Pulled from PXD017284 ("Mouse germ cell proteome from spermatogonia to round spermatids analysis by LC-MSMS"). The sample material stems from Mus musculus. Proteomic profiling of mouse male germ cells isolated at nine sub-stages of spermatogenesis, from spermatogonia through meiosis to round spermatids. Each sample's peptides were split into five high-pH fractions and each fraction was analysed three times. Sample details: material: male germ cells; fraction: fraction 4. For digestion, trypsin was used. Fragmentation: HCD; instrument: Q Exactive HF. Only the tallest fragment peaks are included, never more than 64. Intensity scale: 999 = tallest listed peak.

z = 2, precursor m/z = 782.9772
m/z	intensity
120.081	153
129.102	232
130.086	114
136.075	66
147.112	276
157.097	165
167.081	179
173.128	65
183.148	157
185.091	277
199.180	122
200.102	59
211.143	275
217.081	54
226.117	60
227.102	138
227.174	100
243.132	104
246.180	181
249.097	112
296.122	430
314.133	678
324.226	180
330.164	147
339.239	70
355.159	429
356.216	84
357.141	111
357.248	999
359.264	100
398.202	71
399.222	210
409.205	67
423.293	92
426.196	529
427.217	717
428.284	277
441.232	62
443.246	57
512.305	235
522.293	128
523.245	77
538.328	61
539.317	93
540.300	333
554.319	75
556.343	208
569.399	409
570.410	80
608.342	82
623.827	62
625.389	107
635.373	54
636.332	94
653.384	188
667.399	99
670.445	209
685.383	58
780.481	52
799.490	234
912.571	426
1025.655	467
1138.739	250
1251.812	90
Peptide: PSELLLLETPLIVK (confident, 99%)
Mods: none | Elemental formula: C74H129N15O21 | Monoisotopic mass: 1563.9487 Da | Bonds covered: 11 of 13 | Protein: Protein ELYS (Ahctf1, Q8CJF7) | Precursor neutral mass: 1563.940 Da | Residues whose order the peaks leave open: P1-S2, P10-L11
Assigned peaks:
129.102: y1-18
130.086: y1-17
147.112: y1
157.097: a2
167.081: b2-18
183.148: int(PL-28)
185.091: b2
199.180: int(LL-28)
211.143: int(PL)
217.081: int(SE)
227.174: int(LL)
243.132: int(EL)
246.180: y2
296.122: b3-18
314.133: b3
324.226: int(PLI)
330.164: int(SEL)
356.216: int(ELL)
359.264: y3
399.222: a4
409.205: b4-18
423.293: int(PLIV)
427.217: b4
441.232: int(LETP)
443.246: int(SELL)
512.305: a5
522.293: b5-18
540.300: b5
569.399: y5
625.389: a6
635.373: b6-18
653.384: b6
670.445: y6
799.490: y7
912.571: y8
1025.655: y9
1138.739: y10
1251.812: y11